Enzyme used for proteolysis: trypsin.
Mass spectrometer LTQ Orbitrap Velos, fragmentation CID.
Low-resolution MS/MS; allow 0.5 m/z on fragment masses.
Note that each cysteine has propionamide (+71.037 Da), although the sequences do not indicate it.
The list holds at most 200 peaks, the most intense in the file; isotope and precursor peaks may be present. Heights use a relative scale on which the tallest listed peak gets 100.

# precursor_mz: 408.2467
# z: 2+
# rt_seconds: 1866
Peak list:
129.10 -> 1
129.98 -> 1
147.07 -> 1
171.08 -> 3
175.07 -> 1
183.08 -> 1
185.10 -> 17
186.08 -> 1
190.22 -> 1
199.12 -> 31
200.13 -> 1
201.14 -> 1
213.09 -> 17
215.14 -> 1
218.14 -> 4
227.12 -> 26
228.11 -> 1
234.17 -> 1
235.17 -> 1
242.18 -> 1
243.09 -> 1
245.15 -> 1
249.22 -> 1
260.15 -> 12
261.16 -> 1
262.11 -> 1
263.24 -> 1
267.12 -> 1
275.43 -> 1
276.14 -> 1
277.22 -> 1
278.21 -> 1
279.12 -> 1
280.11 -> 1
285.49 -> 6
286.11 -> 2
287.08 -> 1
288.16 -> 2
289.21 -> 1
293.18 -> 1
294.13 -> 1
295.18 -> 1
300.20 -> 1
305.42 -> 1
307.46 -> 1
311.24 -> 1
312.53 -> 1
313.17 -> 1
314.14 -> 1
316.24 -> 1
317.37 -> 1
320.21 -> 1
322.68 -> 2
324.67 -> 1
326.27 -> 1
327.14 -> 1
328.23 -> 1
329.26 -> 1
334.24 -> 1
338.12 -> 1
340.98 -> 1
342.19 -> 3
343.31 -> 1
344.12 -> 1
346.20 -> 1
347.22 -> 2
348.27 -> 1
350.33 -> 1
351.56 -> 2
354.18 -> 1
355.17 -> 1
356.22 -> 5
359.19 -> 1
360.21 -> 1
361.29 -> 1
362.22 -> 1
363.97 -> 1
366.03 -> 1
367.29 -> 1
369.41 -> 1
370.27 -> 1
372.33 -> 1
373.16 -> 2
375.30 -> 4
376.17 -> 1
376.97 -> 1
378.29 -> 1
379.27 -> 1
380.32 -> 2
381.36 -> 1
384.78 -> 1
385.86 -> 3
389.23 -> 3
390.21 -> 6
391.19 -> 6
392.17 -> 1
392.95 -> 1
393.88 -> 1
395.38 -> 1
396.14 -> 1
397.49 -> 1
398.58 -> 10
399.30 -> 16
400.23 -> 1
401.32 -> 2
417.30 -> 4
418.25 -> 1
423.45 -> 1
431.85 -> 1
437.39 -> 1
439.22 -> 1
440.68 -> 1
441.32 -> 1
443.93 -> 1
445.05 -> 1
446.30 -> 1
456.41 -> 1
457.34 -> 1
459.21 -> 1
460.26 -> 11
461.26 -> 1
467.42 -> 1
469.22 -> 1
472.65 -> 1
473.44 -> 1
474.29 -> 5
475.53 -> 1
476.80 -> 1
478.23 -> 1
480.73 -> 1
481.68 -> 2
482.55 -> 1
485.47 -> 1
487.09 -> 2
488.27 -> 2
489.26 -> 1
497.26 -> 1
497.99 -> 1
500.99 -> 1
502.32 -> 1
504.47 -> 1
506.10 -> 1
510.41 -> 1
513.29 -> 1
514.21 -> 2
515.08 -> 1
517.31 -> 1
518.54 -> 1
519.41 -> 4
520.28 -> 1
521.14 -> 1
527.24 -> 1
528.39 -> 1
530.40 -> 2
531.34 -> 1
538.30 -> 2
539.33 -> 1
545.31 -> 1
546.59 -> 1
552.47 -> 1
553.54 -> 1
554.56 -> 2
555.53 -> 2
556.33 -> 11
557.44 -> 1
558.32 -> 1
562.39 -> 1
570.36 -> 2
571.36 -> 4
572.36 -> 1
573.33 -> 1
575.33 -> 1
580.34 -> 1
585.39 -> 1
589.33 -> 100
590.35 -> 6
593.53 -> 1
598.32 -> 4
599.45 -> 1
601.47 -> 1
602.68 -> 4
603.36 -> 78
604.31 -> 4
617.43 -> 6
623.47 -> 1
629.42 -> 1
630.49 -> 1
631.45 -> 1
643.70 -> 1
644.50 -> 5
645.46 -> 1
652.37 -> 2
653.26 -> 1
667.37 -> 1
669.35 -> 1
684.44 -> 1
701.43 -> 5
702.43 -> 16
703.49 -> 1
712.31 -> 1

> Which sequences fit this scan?
LLEIEAK, probability 0.99

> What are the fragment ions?
218.14 y2+, 347.22 y3+, 460.26 y4+, 589.33 y5+, 702.43 y6+, 227.12 b2+, 356.22 b3+, 598.32 b5+, 571.36 y5-H2O+, 199.12 a2+, 570.36 a5+, 399.30 prec-H2O++, 461.26 y4+ isotope, 572.36 y5-H2O+ isotope, 590.35 y5+ isotope, 599.45 b5+ isotope, 703.49 y6+ isotope

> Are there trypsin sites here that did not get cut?
None.